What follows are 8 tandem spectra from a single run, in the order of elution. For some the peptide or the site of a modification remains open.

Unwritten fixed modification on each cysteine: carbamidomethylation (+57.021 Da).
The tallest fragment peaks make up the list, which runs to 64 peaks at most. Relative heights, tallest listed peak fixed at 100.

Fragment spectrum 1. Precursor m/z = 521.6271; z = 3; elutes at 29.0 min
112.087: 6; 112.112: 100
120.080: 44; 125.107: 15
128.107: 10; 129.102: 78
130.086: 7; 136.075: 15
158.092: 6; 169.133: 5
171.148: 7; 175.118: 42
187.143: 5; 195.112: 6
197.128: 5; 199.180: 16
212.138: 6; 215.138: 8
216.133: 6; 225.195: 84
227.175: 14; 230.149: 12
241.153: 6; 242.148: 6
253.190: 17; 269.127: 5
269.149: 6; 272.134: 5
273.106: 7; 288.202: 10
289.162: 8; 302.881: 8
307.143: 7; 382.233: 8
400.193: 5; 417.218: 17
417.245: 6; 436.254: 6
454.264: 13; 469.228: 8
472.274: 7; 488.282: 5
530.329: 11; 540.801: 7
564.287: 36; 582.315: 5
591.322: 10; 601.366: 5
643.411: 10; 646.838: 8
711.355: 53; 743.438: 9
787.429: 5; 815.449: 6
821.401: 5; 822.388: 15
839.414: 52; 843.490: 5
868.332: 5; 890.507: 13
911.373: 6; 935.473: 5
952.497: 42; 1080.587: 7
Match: [Delta:H(2)C(2)]-LLETKLQFFQNR
Probability: 85%
Calculated monoisotopic mass: 1561.8617 Da | Precursor error: -1.4 ppm | Order taken from the database: L1-L2
Peak labels:
112.087: 6 (imm. R-NH3); 112.112: 100 (a1)
120.080: 44 (imm. F); 125.107: 15 (n/a)
128.107: 10 (n/a); 129.102: 78 (n/a)
130.086: 7 (n/a); 136.075: 15 (n/a)
158.092: 6 (y1-NH3); 169.133: 5 (n/a)
171.148: 7 (n/a); 175.118: 42 (y1)
187.143: 5 (n/a); 195.112: 6 (n/a)
197.128: 5 (n/a); 199.180: 16 (n/a)
212.138: 6 (int TK-H2O); 215.138: 8 (n/a)
216.133: 6 (n/a); 225.195: 84 (a2)
227.175: 14 (n/a); 230.149: 12 (int TK)
241.153: 6 (n/a); 242.148: 6 (int LQ)
253.190: 17 (b2); 269.127: 5 (n/a)
269.149: 6 (n/a); 272.134: 5 (y2-NH3)
273.106: 7 (n/a); 288.202: 10 (n/a)
289.162: 8 (y2); 302.881: 8 (n/a)
307.143: 7 (n/a); 382.233: 8 (b3)
400.193: 5 (y3-NH3); 417.218: 17 (y3)
417.245: 6 (n/a); 436.254: 6 (n/a)
454.264: 13 (n/a); 469.228: 8 (n/a)
472.274: 7 (int LETK); 488.282: 5 (n/a)
530.329: 11 (n/a); 540.801: 7 (y8 2+)
564.287: 36 (y4); 582.315: 5 (y9-H2O 2+)
591.322: 10 (y9 2+); 601.366: 5 (n/a)
643.411: 10 (n/a); 646.838: 8 (y10-H2O 2+)
711.355: 53 (y5); 743.438: 9 (n/a)
787.429: 5 (n/a); 815.449: 6 (n/a)
821.401: 5 (n/a); 822.388: 15 (y6-NH3)
839.414: 52 (y6); 843.490: 5 (n/a)
868.332: 5 (n/a); 890.507: 13 (n/a)
911.373: 6 (n/a); 935.473: 5 (y7-NH3)
952.497: 42 (y7); 1080.587: 7 (y8)

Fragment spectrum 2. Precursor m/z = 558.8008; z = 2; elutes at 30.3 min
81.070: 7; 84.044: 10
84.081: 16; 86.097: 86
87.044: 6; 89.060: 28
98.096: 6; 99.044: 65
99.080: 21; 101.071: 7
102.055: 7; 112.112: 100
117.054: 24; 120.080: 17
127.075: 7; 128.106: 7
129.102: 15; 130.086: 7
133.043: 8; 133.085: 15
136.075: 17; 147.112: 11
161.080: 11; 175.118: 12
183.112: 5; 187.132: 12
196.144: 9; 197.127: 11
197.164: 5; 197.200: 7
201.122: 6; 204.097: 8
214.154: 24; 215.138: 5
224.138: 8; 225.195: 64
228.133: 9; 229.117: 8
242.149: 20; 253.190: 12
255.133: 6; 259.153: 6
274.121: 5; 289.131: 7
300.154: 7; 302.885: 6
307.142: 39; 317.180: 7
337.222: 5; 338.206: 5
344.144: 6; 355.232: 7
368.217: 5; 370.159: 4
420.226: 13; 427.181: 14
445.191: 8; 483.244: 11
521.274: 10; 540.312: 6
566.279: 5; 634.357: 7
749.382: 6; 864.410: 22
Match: [Delta:H(2)C(2)]-ILDDLTLCK
Probability: 90%
Calculated monoisotopic mass: 1115.5896 Da | Precursor error: -2.3 ppm | Protein: Keratin, type I cuticular Ha5 (Krt35, Q497I4) | Order taken from the database: I1-L2
Peak labels:
81.070: 7 (n/a); 84.044: 10 (n/a)
84.081: 16 (imm. K-NH3); 86.097: 86 (imm. L/I)
87.044: 6 (n/a); 89.060: 28 (n/a)
98.096: 6 (n/a); 99.044: 65 (n/a)
99.080: 21 (n/a); 101.071: 7 (n/a)
102.055: 7 (n/a); 112.112: 100 (a1)
117.054: 24 (n/a); 120.080: 17 (n/a)
127.075: 7 (n/a); 128.106: 7 (n/a)
129.102: 15 (y1-H2O); 130.086: 7 (y1-NH3)
133.043: 8 (imm. C(cam)); 133.085: 15 (n/a)
136.075: 17 (n/a); 147.112: 11 (y1)
161.080: 11 (n/a); 175.118: 12 (n/a)
183.112: 5 (n/a); 187.132: 12 (n/a)
196.144: 9 (n/a); 197.127: 11 (int LT-H2O)
197.164: 5 (n/a); 197.200: 7 (n/a)
201.122: 6 (int LD-CO); 204.097: 8 (n/a)
214.154: 24 (n/a); 215.138: 5 (int LT)
224.138: 8 (n/a); 225.195: 64 (a2)
228.133: 9 (n/a); 229.117: 8 (int LD)
242.149: 20 (n/a); 253.190: 12 (b2)
255.133: 6 (n/a); 259.153: 6 (n/a)
274.121: 5 (int LC); 289.131: 7 (y2-H2O)
300.154: 7 (n/a); 302.885: 6 (n/a)
307.142: 39 (y2); 317.180: 7 (n/a)
337.222: 5 (n/a); 338.206: 5 (n/a)
344.144: 6 (int LDD); 355.232: 7 (n/a)
368.217: 5 (b3); 370.159: 4 (n/a)
420.226: 13 (y3); 427.181: 14 (n/a)
445.191: 8 (int DDLT); 483.244: 11 (b4)
521.274: 10 (y4); 540.312: 6 (n/a)
566.279: 5 (n/a); 634.357: 7 (y5)
749.382: 6 (y6); 864.410: 22 (y7)

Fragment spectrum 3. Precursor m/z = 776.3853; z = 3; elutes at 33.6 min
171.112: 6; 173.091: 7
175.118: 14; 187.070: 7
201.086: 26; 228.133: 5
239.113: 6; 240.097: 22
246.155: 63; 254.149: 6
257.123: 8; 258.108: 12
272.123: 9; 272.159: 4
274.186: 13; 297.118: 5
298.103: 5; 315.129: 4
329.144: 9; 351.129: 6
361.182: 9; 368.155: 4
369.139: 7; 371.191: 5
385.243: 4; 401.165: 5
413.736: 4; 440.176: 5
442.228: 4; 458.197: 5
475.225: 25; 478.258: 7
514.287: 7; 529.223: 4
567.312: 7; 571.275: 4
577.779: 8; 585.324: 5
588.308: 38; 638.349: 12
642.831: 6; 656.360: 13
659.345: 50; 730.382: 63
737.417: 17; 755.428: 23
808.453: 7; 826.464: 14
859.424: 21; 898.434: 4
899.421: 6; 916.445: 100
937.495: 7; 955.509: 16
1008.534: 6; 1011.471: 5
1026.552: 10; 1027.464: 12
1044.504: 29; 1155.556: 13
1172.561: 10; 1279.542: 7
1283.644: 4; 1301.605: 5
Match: [Acetyl]-TKLEAAVAEAEQQGEAALNDAR
Probability: 90%
Molecular formula: C96H159N29O38 | Calculated monoisotopic mass: 2326.1401 Da | Precursor error: -2.6 ppm | Order taken from the database: T1-K2
Peak labels:
171.112: 6 (int AV); 173.091: 7 (int EA-CO)
175.118: 14 (y1); 187.070: 7 (int GE)
201.086: 26 (int EA); 228.133: 5 (int LN)
239.113: 6 (n/a); 240.097: 22 (int EQ-H2O)
246.155: 63 (y2); 254.149: 6 (b2-H2O)
257.123: 8 (int QQ); 258.108: 12 (int EQ)
272.123: 9 (int EAA); 272.159: 4 (b2)
274.186: 13 (n/a); 297.118: 5 (int QGE-H2O)
298.103: 5 (n/a); 315.129: 4 (int QGE)
329.144: 9 (int AEQ); 351.129: 6 (n/a)
361.182: 9 (y3); 368.155: 4 (n/a)
369.139: 7 (n/a); 371.191: 5 (int EAAV)
385.243: 4 (b3); 401.165: 5 (int AEAE)
413.736: 4 (b8 2+); 440.176: 5 (n/a)
442.228: 4 (n/a); 458.197: 5 (y4-NH3)
475.225: 25 (y4); 478.258: 7 (b9 2+)
514.287: 7 (b4); 529.223: 4 (n/a)
567.312: 7 (b5-H2O); 571.275: 4 (n/a)
577.779: 8 (y11-H2O 2+); 585.324: 5 (b5)
588.308: 38 (y5); 638.349: 12 (b6-H2O)
642.831: 6 (n/a); 656.360: 13 (b6)
659.345: 50 (y6); 730.382: 63 (y7)
737.417: 17 (b7-H2O); 755.428: 23 (b7)
808.453: 7 (b8-H2O); 826.464: 14 (b8)
859.424: 21 (y8); 898.434: 4 (y9-H2O)
899.421: 6 (y9-NH3); 916.445: 100 (y9)
937.495: 7 (b9-H2O); 955.509: 16 (b9)
1008.534: 6 (b10-H2O); 1011.471: 5 (n/a)
1026.552: 10 (b10); 1027.464: 12 (n/a)
1044.504: 29 (y10); 1155.556: 13 (n/a)
1172.561: 10 (y11); 1279.542: 7 (n/a)
1283.644: 4 (b12); 1301.605: 5 (y12)

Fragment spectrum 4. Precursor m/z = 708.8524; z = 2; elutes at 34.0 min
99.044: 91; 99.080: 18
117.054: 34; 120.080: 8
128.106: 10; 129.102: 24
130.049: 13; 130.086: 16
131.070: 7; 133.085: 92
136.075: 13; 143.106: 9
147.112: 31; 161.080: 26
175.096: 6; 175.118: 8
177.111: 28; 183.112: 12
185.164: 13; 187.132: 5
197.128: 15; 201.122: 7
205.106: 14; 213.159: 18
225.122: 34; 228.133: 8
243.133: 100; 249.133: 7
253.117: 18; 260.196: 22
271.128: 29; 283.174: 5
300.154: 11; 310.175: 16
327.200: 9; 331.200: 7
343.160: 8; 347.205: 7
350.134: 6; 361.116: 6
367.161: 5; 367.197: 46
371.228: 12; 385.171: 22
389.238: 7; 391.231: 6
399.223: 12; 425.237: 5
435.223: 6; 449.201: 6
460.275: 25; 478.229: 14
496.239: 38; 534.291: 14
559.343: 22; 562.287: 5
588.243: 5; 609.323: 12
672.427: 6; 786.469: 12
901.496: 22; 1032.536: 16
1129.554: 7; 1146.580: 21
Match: [Acetyl]-VEMNENVLGELK
Probability: 45%
Not ruled out: [Acetyl]-VENMENVLGELK (40%)
These differ by one swap of neighbours.
Peak labels for the first candidate:
99.044: 91 (n/a); 99.080: 18 (n/a)
117.054: 34 (n/a); 120.080: 8 (n/a)
128.106: 10 (n/a); 129.102: 24 (y1-H2O)
130.049: 13 (n/a); 130.086: 16 (y1-NH3)
131.070: 7 (n/a); 133.085: 92 (n/a)
136.075: 13 (n/a); 143.106: 9 (n/a)
147.112: 31 (y1); 161.080: 26 (n/a)
175.096: 6 (n/a); 175.118: 8 (n/a)
177.111: 28 (n/a); 183.112: 12 (n/a)
185.164: 13 (n/a); 187.132: 5 (n/a)
197.128: 15 (n/a); 201.122: 7 (n/a)
205.106: 14 (n/a); 213.159: 18 (n/a)
225.122: 34 (n/a); 228.133: 8 (n/a)
243.133: 100 (a2); 249.133: 7 (n/a)
253.117: 18 (b2-H2O); 260.196: 22 (y2)
271.128: 29 (b2); 283.174: 5 (n/a)
300.154: 11 (int LGE); 310.175: 16 (n/a)
327.200: 9 (int NVL); 331.200: 7 (n/a)
343.160: 8 (int ENV); 347.205: 7 (n/a)
350.134: 6 (n/a); 361.116: 6 (n/a)
367.161: 5 (n/a); 367.197: 46 (n/a)
371.228: 12 (y3-H2O); 385.171: 22 (n/a)
389.238: 7 (y3); 391.231: 6 (n/a)
399.223: 12 (int VLGE); 425.237: 5 (n/a)
435.223: 6 (n/a); 449.201: 6 (n/a)
460.275: 25 (n/a); 478.229: 14 (n/a)
496.239: 38 (n/a); 534.291: 14 (n/a)
559.343: 22 (y5); 562.287: 5 (n/a)
588.243: 5 (n/a); 609.323: 12 (n/a)
672.427: 6 (n/a); 786.469: 12 (n/a)
901.496: 22 (y8); 1032.536: 16 (n/a)
1129.554: 7 (y10-NH3); 1146.580: 21 (y10)

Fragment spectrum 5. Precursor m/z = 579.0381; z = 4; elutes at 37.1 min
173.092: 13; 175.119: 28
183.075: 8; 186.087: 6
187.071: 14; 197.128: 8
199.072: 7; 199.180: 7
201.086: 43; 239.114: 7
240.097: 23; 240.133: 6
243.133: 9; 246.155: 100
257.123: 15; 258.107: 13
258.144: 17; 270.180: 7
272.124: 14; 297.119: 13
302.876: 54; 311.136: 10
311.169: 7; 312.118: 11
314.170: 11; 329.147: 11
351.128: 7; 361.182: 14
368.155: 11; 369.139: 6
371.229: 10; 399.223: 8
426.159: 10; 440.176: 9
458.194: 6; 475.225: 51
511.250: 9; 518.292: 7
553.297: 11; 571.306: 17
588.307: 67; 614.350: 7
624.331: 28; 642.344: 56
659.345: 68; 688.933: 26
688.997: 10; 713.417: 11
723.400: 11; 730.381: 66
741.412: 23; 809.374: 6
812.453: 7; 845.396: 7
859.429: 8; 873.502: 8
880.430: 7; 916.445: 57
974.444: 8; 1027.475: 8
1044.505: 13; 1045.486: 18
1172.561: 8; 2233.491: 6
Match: TK[Formyl]LEAAVAEAEQQGEAALNDAR
Probability: 75%
Not ruled out: [Formyl]-TKLEAAVAEAEQQGEAALNDAR (10%)
Localization is not certain.
Peak labels for the first candidate:
173.092: 13 (int EA-CO); 175.119: 28 (y1)
183.075: 8 (int EA-H2O); 186.087: 6 (int QG)
187.071: 14 (int GE); 197.128: 8 (n/a)
199.072: 7 (n/a); 199.180: 7 (n/a)
201.086: 43 (int EA); 239.114: 7 (n/a)
240.097: 23 (int EQ-H2O); 240.133: 6 (b2-H2O)
243.133: 9 (int LE); 246.155: 100 (y2)
257.123: 15 (int QQ); 258.107: 13 (int EQ)
258.144: 17 (b2); 270.180: 7 (int K[Formyl]L)
272.124: 14 (int EAA); 297.119: 13 (n/a)
302.876: 54 (n/a); 311.136: 10 (int AEQ-H2O)
311.169: 7 (n/a); 312.118: 11 (n/a)
314.170: 11 (int LEA); 329.147: 11 (int AEQ)
351.128: 7 (n/a); 361.182: 14 (y3)
368.155: 11 (n/a); 369.139: 6 (n/a)
371.229: 10 (b3); 399.223: 8 (int K[Formyl]LE)
426.159: 10 (n/a); 440.176: 9 (n/a)
458.194: 6 (y4-NH3); 475.225: 51 (y4)
511.250: 9 (n/a); 518.292: 7 (n/a)
553.297: 11 (b5-H2O); 571.306: 17 (b5)
588.307: 67 (y5); 614.350: 7 (a6)
624.331: 28 (b6-H2O); 642.344: 56 (b6)
659.345: 68 (y6); 688.933: 26 (n/a)
688.997: 10 (n/a); 713.417: 11 (a7)
723.400: 11 (b7-H2O); 730.381: 66 (y7)
741.412: 23 (b7); 809.374: 6 (n/a)
812.453: 7 (b8); 845.396: 7 (n/a)
859.429: 8 (y8); 873.502: 8 (n/a)
880.430: 7 (n/a); 916.445: 57 (y9)
974.444: 8 (n/a); 1027.475: 8 (y10-NH3)
1044.505: 13 (y10); 1045.486: 18 (n/a)
1172.561: 8 (y11); 2233.491: 6 (n/a)

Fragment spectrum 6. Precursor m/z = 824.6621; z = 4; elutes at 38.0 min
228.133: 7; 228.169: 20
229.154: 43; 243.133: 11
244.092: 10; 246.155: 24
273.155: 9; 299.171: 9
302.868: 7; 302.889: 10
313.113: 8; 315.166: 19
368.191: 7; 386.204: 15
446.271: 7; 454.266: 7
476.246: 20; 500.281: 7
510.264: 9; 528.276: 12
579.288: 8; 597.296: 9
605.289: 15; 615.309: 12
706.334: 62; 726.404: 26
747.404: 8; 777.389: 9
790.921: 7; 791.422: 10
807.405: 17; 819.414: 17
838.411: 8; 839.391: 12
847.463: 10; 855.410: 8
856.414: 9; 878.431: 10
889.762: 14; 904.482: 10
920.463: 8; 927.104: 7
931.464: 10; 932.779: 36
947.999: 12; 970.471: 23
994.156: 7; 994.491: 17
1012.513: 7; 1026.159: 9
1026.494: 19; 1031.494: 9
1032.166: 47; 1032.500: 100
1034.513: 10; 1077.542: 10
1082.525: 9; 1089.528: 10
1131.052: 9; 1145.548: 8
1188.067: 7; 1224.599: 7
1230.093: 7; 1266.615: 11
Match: TVNALEVELQ[Deamidated]AQHNLRDSLENTLTETEAR
Probability: 40%
Not ruled out: TVNALEVELQAQ[Deamidated]HNLRDSLENTLTETEAR (35%); TVNALEVELQAQHNLRDSLENTLTETEAR at M+1 (5%)
Peak labels for the first candidate:
228.133: 7 (n/a); 228.169: 20 (n/a)
229.154: 43 (n/a); 243.133: 11 (n/a)
244.092: 10 (n/a); 246.155: 24 (y2)
273.155: 9 (n/a); 299.171: 9 (int NAL)
302.868: 7 (n/a); 302.889: 10 (n/a)
313.113: 8 (n/a); 315.166: 19 (b3)
368.191: 7 (b4-H2O); 386.204: 15 (b4)
446.271: 7 (n/a); 454.266: 7 (n/a)
476.246: 20 (y4); 500.281: 7 (n/a)
510.264: 9 (n/a); 528.276: 12 (n/a)
579.288: 8 (n/a); 597.296: 9 (n/a)
605.289: 15 (y5); 615.309: 12 (n/a)
706.334: 62 (y6); 726.404: 26 (n/a)
747.404: 8 (n/a); 777.389: 9 (n/a)
790.921: 7 (n/a); 791.422: 10 (n/a)
807.405: 17 (n/a); 819.414: 17 (y7)
838.411: 8 (n/a); 839.391: 12 (n/a)
847.463: 10 (n/a); 855.410: 8 (n/a)
856.414: 9 (n/a); 878.431: 10 (n/a)
889.762: 14 (n/a); 904.482: 10 (n/a)
920.463: 8 (y8); 927.104: 7 (n/a)
931.464: 10 (y16 2+); 932.779: 36 (n/a)
947.999: 12 (n/a); 970.471: 23 (n/a)
994.156: 7 (n/a); 994.491: 17 (y26 3+)
1012.513: 7 (n/a); 1026.159: 9 (n/a)
1026.494: 19 (n/a); 1031.494: 9 (n/a)
1032.166: 47 (n/a); 1032.500: 100 (y27 3+)
1034.513: 10 (y9); 1077.542: 10 (n/a)
1082.525: 9 (n/a); 1089.528: 10 (n/a)
1131.052: 9 (n/a); 1145.548: 8 (y10-H2O)
1188.067: 7 (n/a); 1224.599: 7 (n/a)
1230.093: 7 (b22-H2O 2+); 1266.615: 11 (n/a)

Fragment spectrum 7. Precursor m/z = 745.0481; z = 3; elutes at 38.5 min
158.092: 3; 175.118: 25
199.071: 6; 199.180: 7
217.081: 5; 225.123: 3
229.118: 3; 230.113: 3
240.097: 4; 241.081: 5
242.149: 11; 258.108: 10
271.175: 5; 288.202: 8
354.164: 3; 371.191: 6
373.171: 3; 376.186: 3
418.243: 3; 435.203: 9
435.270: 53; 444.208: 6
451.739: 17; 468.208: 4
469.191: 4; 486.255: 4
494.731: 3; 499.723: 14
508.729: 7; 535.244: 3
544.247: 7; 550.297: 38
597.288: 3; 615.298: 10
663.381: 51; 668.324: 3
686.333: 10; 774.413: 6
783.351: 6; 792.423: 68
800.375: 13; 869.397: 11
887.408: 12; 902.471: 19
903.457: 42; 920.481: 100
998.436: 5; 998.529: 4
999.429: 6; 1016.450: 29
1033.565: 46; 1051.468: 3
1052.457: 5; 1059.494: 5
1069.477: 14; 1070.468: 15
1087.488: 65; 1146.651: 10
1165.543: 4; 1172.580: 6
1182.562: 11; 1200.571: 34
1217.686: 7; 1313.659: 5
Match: [Acetyl]-KSDLEANSEALIQEIDFLR
Probability: 85%
Molecular formula: C97H157N25O35 | Calculated monoisotopic mass: 2232.1274 Da | Precursor error: -2.2 ppm | Order taken from the database: K1-D3
Peak labels:
158.092: 3 (y1-NH3); 175.118: 25 (y1)
199.071: 6 (int SE-H2O); 199.180: 7 (n/a)
217.081: 5 (int SE); 225.123: 3 (n/a)
229.118: 3 (int DL); 230.113: 3 (int QE-CO)
240.097: 4 (int QE-H2O); 241.081: 5 (n/a)
242.149: 11 (int IQ); 258.108: 10 (int QE)
271.175: 5 (y2-NH3); 288.202: 8 (y2)
354.164: 3 (n/a); 371.191: 6 (int IQE)
373.171: 3 (b3); 376.186: 3 (int IDF)
418.243: 3 (y3-NH3); 435.203: 9 (b8-H2O 2+)
435.270: 53 (y3); 444.208: 6 (b8 2+)
451.739: 17 (y7-H2O 2+); 468.208: 4 (n/a)
469.191: 4 (n/a); 486.255: 4 (b4)
494.731: 3 (n/a); 499.723: 14 (b9-H2O 2+)
508.729: 7 (b9 2+); 535.244: 3 (b10-H2O 2+)
544.247: 7 (b10 2+); 550.297: 38 (y4)
597.288: 3 (b5-H2O); 615.298: 10 (b5)
663.381: 51 (y5); 668.324: 3 (b6-H2O)
686.333: 10 (b6); 774.413: 6 (n/a)
783.351: 6 (b7-NH3); 792.423: 68 (y6)
800.375: 13 (b7); 869.397: 11 (b8-H2O)
887.408: 12 (b8); 902.471: 19 (y7-H2O)
903.457: 42 (y7-NH3); 920.481: 100 (y7)
998.436: 5 (b9-H2O); 998.529: 4 (n/a)
999.429: 6 (b9-NH3); 1016.450: 29 (b9)
1033.565: 46 (y8); 1051.468: 3 (n/a)
1052.457: 5 (n/a); 1059.494: 5 (a10)
1069.477: 14 (b10-H2O); 1070.468: 15 (b10-NH3)
1087.488: 65 (b10); 1146.651: 10 (y9)
1165.543: 4 (n/a); 1172.580: 6 (a11)
1182.562: 11 (b11-H2O); 1200.571: 34 (b11)
1217.686: 7 (y10); 1313.659: 5 (b12)

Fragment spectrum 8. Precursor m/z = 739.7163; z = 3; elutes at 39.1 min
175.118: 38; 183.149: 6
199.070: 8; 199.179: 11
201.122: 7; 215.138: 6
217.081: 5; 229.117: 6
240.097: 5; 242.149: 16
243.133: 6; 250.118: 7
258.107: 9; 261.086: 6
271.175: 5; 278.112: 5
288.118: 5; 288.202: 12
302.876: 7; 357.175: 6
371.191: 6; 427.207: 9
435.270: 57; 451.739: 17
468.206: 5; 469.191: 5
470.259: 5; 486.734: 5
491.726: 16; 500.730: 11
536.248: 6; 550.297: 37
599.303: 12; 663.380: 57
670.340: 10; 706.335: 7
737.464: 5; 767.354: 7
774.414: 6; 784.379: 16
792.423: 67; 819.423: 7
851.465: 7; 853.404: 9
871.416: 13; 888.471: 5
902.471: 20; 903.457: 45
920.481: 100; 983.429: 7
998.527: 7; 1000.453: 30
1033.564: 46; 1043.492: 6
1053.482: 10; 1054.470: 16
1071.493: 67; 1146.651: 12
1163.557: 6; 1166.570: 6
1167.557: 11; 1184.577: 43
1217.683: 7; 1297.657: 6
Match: [Delta:H(2)C(2)]-KSDLEANSEALIQEIDFLR
Probability: 90%
Calculated monoisotopic mass: 2216.1325 Da | Precursor error: -2.4 ppm | Order taken from the database: K1-S2
Peak labels:
175.118: 38 (y1); 183.149: 6 (n/a)
199.070: 8 (int SE-H2O); 199.179: 11 (n/a)
201.122: 7 (int DL-CO); 215.138: 6 (int LE-CO)
217.081: 5 (int SE); 229.117: 6 (int DL)
240.097: 5 (int QE-H2O); 242.149: 16 (b2)
243.133: 6 (int LE); 250.118: 7 (n/a)
258.107: 9 (int QE); 261.086: 6 (n/a)
271.175: 5 (y2-NH3); 278.112: 5 (n/a)
288.118: 5 (int SEA); 288.202: 12 (y2)
302.876: 7 (n/a); 357.175: 6 (b3)
371.191: 6 (int IQE); 427.207: 9 (b8-H2O 2+)
435.270: 57 (y3); 451.739: 17 (y7-H2O 2+)
468.206: 5 (n/a); 469.191: 5 (n/a)
470.259: 5 (b4); 486.734: 5 (n/a)
491.726: 16 (b9-H2O 2+); 500.730: 11 (b9 2+)
536.248: 6 (b10 2+); 550.297: 37 (y4)
599.303: 12 (b5); 663.380: 57 (y5)
670.340: 10 (b6); 706.335: 7 (n/a)
737.464: 5 (n/a); 767.354: 7 (b7-NH3)
774.414: 6 (n/a); 784.379: 16 (b7)
792.423: 67 (y6); 819.423: 7 (n/a)
851.465: 7 (n/a); 853.404: 9 (b8-H2O)
871.416: 13 (b8); 888.471: 5 (n/a)
902.471: 20 (y7-H2O); 903.457: 45 (y7-NH3)
920.481: 100 (y7); 983.429: 7 (b9-NH3)
998.527: 7 (n/a); 1000.453: 30 (b9)
1033.564: 46 (y8); 1043.492: 6 (a10)
1053.482: 10 (b10-H2O); 1054.470: 16 (b10-NH3)
1071.493: 67 (b10); 1146.651: 12 (y9)
1163.557: 6 (n/a); 1166.570: 6 (b11-H2O)
1167.557: 11 (b11-NH3); 1184.577: 43 (b11)
1217.683: 7 (y10); 1297.657: 6 (b12)

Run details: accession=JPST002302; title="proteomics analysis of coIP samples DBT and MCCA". This one is from Mus musculus. Experimental condition: genotype: wild type; treatment: anti-MCCA antibody pull-down. Cleaved with trypsin. These are HCD spectra acquired on Q Exactive.